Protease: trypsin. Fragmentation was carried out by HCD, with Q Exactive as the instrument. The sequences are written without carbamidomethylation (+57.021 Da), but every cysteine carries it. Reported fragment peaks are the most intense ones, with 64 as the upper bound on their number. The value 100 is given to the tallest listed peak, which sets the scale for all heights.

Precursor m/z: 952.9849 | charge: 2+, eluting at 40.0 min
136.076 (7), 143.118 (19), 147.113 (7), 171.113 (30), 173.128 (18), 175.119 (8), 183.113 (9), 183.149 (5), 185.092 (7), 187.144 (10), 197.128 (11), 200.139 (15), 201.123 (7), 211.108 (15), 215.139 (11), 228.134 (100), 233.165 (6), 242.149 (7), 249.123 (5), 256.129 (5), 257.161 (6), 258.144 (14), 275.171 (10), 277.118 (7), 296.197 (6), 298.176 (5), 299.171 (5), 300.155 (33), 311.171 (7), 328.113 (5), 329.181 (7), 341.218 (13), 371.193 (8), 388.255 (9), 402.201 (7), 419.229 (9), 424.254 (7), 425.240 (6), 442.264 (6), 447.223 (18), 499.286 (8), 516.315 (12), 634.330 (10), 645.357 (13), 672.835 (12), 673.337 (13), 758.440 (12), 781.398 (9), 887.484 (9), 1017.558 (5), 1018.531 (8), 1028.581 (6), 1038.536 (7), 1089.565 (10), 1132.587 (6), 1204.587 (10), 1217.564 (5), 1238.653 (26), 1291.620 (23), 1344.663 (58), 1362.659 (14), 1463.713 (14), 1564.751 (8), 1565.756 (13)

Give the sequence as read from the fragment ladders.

The precursor has m/z 952.9849 and charge 2+, which gives a neutral mass of 1903.955 Da.

The y-ion series, read from the C-terminus, with a start of 19.018 (water plus a proton):
y1 147.113: +128.095 = K
y2 275.171: +128.058 = Q
y3 388.255: +113.084 = L/I
y4 516.315: +128.060 = Q
y5 645.357: +129.042 = E
y6 758.440: +113.083 = L/I
y7 887.484: +129.044 = E
y8 1018.531: +131.047 = M
y9 1089.565: +71.034 = A
y10 1204.587: +115.022 = D
y11 1291.620: +87.033 = S
y12 1362.659: +71.039 = A
y13 1463.713: +101.054 = T
y14 1564.751: +101.038 = T
From: last y ion; to: whole peptide (MH+); difference: 340.21 = residues not identified by this step

Starting from a proton (1.007), the b series reads from the N-terminus:
b2 228.134: +227.127 = a gap, perhaps A + R, or L/I + N, or Q + V
b3 341.218: +113.084 = L/I
b4 442.264: +101.046 = T

These steps get as far as [gap 227.127]LTTASDAMELEQLQK, leaving the gaps open. Leu and Ile weigh the same, so both are written L.

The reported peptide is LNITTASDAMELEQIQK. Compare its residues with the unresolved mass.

227.127: LN, 227.127 by calculation
Total: 1903.956 Da calculated, 1903.955 Da from the precursor.

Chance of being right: 0.99
Fragment assignments: 147.113: y1, 187.144: IT-CO internal, 197.128: IT-H2O internal, 200.139: a2, 211.108: b2-NH3, 215.139: IT internal, 228.134: b2, 242.149: QI internal, 257.161: y2-H2O, 258.144: y2-NH3, 275.171: y2, 311.171: NIT-H2O internal, 329.181: NIT internal, 341.218: b3, 371.193: LEQ internal, 388.255: y3, 424.254: b4-H2O, 425.240: b4-NH3, 442.264: b4, 499.286: y4-NH3, 516.315: y4, 645.357: y5, 758.440: y6, 887.484: y7, 1018.531: y8, 1089.565: y9, 1204.587: y10, 1291.620: y11, 1362.659: y12, 1463.713: y13, 1564.751: y14, 1565.756: y14 iso1